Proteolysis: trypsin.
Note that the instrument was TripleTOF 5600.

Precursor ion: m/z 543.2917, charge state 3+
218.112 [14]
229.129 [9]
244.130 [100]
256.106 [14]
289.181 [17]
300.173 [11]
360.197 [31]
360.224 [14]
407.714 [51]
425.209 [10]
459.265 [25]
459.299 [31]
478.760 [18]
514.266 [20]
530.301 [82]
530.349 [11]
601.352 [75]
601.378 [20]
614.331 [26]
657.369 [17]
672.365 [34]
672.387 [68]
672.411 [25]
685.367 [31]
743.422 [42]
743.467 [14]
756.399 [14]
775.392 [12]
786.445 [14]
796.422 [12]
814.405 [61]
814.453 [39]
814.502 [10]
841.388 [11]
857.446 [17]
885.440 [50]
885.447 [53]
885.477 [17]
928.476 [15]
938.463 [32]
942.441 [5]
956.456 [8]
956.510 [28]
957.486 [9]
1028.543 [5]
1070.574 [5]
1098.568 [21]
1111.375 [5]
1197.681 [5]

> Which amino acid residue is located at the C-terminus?
R (arginine).

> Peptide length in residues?
It contains 17 residues.

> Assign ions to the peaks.
360.197 [y3] | 407.714 [b8++] | 459.265 [y4] | 478.760 [b10++] | 514.266 [b11++] | 530.301 [y5] | 601.352 [y6] | 614.331 [b6] | 657.369 [a7] | 672.387 [y7] | 685.367 [b7] | 743.422 [y8] | 796.422 [b8-H2O] | 814.405 [b8] | 814.453 [y9] | 857.446 [a9] | 885.440 [b9] | 938.463 [b10-H2O] | 956.456 [b10] | 1070.574 [a12] | 1098.568 [b12]

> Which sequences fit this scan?
1) LRDSAAAEAAAAAVANR, probability 99%

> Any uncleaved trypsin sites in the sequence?
missed=1; after R2.

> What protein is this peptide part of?
Alpha-mannosidase (LOC100502340, A0A804UI86, Zea mays), residues 104 to 120 (not unique: other genes encoding it, 2).

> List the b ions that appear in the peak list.
b6, b7, b8, b9, b10, b11 and b12.

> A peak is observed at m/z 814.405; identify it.
For m/z 814.405, the assignment is b8: the first 8 residues (LRDSAAAE), charge 1+.